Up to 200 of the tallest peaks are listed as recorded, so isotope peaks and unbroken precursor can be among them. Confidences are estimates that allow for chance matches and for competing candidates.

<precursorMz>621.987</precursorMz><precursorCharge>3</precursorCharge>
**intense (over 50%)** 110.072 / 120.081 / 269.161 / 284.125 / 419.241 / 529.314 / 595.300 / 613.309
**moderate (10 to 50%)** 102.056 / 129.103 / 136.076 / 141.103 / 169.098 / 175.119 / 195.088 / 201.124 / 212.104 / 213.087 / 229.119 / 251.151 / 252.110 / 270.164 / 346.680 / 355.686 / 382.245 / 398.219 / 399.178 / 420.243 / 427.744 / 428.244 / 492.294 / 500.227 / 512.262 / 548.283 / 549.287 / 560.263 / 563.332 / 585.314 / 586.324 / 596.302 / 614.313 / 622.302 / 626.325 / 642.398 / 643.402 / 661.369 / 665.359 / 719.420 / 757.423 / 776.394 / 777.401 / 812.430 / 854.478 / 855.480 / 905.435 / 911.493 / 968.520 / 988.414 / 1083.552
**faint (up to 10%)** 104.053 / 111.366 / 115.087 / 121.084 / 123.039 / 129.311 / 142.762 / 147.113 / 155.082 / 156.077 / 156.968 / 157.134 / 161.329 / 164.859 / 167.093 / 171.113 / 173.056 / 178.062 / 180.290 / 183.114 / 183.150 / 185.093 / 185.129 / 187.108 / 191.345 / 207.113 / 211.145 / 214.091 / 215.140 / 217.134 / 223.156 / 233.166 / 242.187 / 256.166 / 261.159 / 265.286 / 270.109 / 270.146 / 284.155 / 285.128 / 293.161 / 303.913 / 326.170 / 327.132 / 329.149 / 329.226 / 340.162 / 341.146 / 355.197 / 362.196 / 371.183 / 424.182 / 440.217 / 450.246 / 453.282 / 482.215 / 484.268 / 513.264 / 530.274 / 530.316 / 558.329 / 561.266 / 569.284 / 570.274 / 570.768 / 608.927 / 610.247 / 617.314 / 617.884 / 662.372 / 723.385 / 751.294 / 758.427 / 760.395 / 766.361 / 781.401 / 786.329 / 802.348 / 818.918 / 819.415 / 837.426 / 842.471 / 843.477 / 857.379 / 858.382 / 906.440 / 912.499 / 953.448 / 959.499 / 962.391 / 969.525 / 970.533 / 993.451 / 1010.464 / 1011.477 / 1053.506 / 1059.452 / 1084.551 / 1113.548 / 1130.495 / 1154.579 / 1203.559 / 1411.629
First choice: GHGFITPADGGPDIFLHI (very high)
Modifications: none; Calculated mass: 1862.9315 Da; Share of listed intensity explained: 62%; Backbone bonds with an ion: 15 of 17; Protein match: Calcium-regulated heat-stable protein 1 (CARHSP1, Q9Y2V2); Residues: 75-92; Protein's organism: Homo sapiens; Precursor neutral mass: 1862.939 Da; Stretches of unproven order: G1-H2, H17-I18
Fragment annotation: 110.072 immonium H | 120.081 immonium F | 121.084 immonium F M+1 | 141.103 int(PA-CO) | 155.082 int(GP) | 167.093 a2 | 169.098 int(PA) | 173.056 int(DG) | 185.093 int(PD-CO) | 195.088 b2 | 201.124 int(DI-CO) | 212.104 int(GGP) | 213.087 int(PD) | 214.091 int(PD) M+1 | 215.140 int(IT) | 229.119 int(DI) | 233.166 int(FI-CO) | 251.151 y2-H2O | 252.110 b3 | 261.159 int(FI) | 269.161 y2 | 270.109 int(GPD) | 270.146 int(TPA) | 270.164 y2 M+1 | 284.125 int(PAD) | 285.128 int(PAD) M+1 | 326.170 int(PDI) | 327.132 int(DGGP) | 341.146 int(PADG) | 346.680 b7-H2O(2+) | 355.686 b7(2+) | 371.183 a4 | 382.245 y3 | 398.219 int(FLH) | 399.178 b4 | 427.744 y7(2+) | 428.244 y7(2+) M+1 | 484.268 a5 | 512.262 b5 | 513.264 b5 M+1 | 529.314 y4 | 530.316 y4 M+1 | 585.314 a6 | 586.324 int(PDIFL) | 595.300 b6-H2O | 596.302 b6-H2O M+1 | 613.309 b6 | 614.313 b6 M+1 | 617.314 y12-H2O(2+) | 626.325 y12(2+) | 642.398 y5 | 643.402 y5 M+1 | 723.385 int(PDIFLH) | 757.423 y6 | 758.427 y6 M+1 | 781.401 b8 | 854.478 y7 | 855.480 y7 M+1 | 911.493 y8 | 912.499 y8 M+1 | 953.448 b10 | 968.520 y9 | 969.525 y9 M+1 | 970.533 y9 M+2 | 1010.464 b11 | 1083.552 y10 | 1084.551 y10 M+1 | 1154.579 y11

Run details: The sample was sourced from Homo sapiens. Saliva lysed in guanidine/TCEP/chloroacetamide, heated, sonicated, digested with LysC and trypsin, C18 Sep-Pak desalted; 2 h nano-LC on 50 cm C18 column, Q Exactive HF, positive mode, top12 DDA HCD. Conditions of this sample: material: stimulated saliva; extract: LysC and trypsin digest; method: nano-LC C18 reversed phase, Q Exactive HF, top12 DDA HCD. The spectra were recorded with HCD fragmentation.